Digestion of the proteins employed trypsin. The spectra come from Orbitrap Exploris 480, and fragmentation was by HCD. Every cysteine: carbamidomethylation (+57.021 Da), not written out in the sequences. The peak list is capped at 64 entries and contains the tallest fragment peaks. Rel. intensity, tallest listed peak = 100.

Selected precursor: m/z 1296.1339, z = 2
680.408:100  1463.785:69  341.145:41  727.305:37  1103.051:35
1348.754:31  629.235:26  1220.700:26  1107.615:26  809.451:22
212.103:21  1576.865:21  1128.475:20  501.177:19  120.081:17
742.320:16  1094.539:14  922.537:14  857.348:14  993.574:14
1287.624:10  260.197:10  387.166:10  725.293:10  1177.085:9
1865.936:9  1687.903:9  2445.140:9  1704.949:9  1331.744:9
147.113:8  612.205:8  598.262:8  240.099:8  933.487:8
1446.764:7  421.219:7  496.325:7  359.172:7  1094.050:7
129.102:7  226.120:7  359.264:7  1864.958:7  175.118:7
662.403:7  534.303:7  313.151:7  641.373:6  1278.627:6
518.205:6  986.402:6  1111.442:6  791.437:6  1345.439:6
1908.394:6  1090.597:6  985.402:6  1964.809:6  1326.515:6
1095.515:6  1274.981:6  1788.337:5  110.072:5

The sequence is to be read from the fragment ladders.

The neutral mass of the precursor (m/z 1296.1339, 2+) is 2590.253 Da.

y fragments, read from the C-terminus, starting with one water and one proton (19.018):
y1 147.113: +128.095 = K
y2 260.197: +113.084 = L/I
y3 359.264: +99.067 = V
y4 496.325: +137.061 = H
y6 680.408: +184.083 = a mass that would fit P + S
y7 809.451: +129.043 = E
y8 922.537: +113.086 = L/I
y9 993.574: +71.037 = A
y10 1107.615: +114.041 = N
y11 1220.700: +113.085 = L/I
y12 1348.754: +128.054 = Q
y13 1463.785: +115.031 = D
y14 1576.865: +113.080 = L/I
y16 1864.958: +288.093 = a mass that would fit C(+57.02) + Q
From the end of the y ladder to the whole peptide (MH+): 726.30 = a gap that this step does not resolve

The b ladder begins at 1.007 (a proton) and is read from the N-terminus:
b? 240.099: +239.092 = a gap that this step does not resolve
b? 387.166: +147.067 = F
b? 598.262: +211.096 = a mass that would fit N + P
b? 727.305: +129.043 = E
b? 1128.475: +401.170 = a gap that this step does not resolve
b? 2445.140: +1316.665 = a gap that this step does not resolve
End of the b ladder to MH+ - H2O: 128.11 = K

What the steps support is [239.092 Da]F[211.096 Da]E[288.093 Da]LDQLNALE[184.083 Da]HVLK; they leave the rest open. L = Leu or Ile.

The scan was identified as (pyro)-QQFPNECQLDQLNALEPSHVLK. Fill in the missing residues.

239.092: (pyro)-QQ, 239.091 by calculation
211.096: PN, 211.096 by calculation
288.093: C(cam)Q, 288.089 by calculation
184.083: PS, 184.085 by calculation
Its calculated mass is 2590.249 Da, and the precursor gives 2590.253.

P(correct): 99%
Fragment assignments:
y1: 147.113
y2: 260.197
y3: 359.264
y4: 496.325
y6: 680.408
y7: 809.451
y8: 922.537
y9: 993.574
y10: 1107.615
y11: 1220.700
y12: 1348.754
y13: 1463.785
y14: 1576.865
y16: 1864.958
y19^2: 1103.051
b2: 240.099
b3: 387.166
b5: 598.262
b6: 727.305
b9: 1128.475
b21: 2445.140
y1-H2O: 129.102
y6-H2O: 662.403
y7-H2O: 791.437
y10-NH3: 1090.597
y12-NH3: 1331.744
y13-NH3: 1446.764
y15-NH3: 1687.903
y19-H2O^2: 1094.050
y19-NH3^2: 1094.539
b9-NH3: 1111.442
a2: 212.103
a3: 359.172
precursor-NH3^2: 1287.624
int. PNE: 341.145
int. PSHV: 421.219
int. PNEC: 501.177
int. PSHVL: 534.303
int. PNECQ: 629.235
int. PNECQL: 742.320
immonium H: 110.072
immonium F: 120.081